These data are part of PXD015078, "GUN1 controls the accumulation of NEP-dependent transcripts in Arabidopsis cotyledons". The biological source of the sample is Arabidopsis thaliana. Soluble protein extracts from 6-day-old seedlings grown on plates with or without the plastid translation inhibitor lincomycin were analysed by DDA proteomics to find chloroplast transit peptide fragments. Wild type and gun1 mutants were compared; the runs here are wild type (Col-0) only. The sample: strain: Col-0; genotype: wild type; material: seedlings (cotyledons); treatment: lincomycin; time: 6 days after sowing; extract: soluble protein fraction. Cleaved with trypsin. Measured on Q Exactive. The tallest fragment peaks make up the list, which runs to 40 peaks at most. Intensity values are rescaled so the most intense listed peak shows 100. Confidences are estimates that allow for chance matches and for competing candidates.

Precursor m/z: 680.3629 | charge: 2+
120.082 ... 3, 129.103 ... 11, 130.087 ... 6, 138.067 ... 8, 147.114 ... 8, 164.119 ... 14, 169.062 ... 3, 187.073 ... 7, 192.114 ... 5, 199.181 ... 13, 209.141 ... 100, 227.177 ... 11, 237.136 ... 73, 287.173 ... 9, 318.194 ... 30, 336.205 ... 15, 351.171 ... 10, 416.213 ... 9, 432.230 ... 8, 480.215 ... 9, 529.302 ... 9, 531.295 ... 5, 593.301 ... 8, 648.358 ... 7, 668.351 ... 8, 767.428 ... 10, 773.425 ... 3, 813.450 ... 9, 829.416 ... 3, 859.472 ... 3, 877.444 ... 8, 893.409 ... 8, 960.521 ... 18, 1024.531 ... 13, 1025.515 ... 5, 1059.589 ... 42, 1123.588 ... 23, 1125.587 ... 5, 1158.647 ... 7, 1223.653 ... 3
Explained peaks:
  147.114 y1 +K
  351.171 y3 +GM[Oxidation]
  480.215 y4 +E
  593.301 y5 +I
  877.444 y8 +GQV
  1024.531 y9 +F
  1123.588 y10 +V
  237.136 b2 +HV
  336.205 b3 +V
  668.351 b6 +FGQ
  767.428 b7 +V
  129.103 y1-H2O
  130.087 y1-NH3
  287.173 y3-CH4SO
  416.213 y4-CH4SO
  529.302 y5-CH4SO
  813.450 y8-CH4SO
  960.521 y9-CH4SO
  1059.589 y10-CH4SO
  318.194 b3-H2O
  209.141 a2
  648.358 precursor-CH4SO++
  169.062 EG-H2O internal
  187.073 EG internal
  432.230 VFGQ internal
  120.082 imm F
Interpretation: HVVFGQVIEGM[Oxidation]K
Conf.: confident, 99%
Other candidates: none found
Formula: C61H98N16O17S; Explained intensity: 83%; Observed mass: 1358.711 Da